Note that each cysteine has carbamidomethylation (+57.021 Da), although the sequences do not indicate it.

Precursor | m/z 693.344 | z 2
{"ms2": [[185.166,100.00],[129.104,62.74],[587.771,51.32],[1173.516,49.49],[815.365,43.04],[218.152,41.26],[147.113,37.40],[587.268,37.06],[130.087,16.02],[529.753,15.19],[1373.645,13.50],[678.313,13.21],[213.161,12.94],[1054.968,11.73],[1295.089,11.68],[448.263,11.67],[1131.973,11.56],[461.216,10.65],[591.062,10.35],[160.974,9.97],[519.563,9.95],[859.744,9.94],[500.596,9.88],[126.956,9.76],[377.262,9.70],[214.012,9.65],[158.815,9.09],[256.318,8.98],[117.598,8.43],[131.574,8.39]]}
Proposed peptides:
1. VIN(+0.98)DKHDDVMAK 99%
Monoisotopic mass: 1384.6657 Da | Share of listed intensity explained: 74% | Backbone bonds with an ion: 7 of 11 | Protein match: 26S proteasome non-ATPase regulatory subunit 1 (PSMD1, Q99460) | Protein positions: 716-727 | Protein's organism: Homo sapiens
Assignments: 147.11 (y1 +K), 218.15 (y2 +A), 448.26 (y4 +VM), 678.31 (y6 +DD), 815.37 (y7 +H), 529.75 (y9^2 +DK), 1173.52 (y10 +N(+0.98)), 587.27 (y10^2), 213.16 (b2 +VI), 129.10 (y1-18), 130.09 (y1-17), 185.17 (a2), 587.77 (y10^2 M+1)

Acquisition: The material is from Homo sapiens. The sample: material: cell line. Protease: trypsin. Tandem mass spectra were obtained by HCD.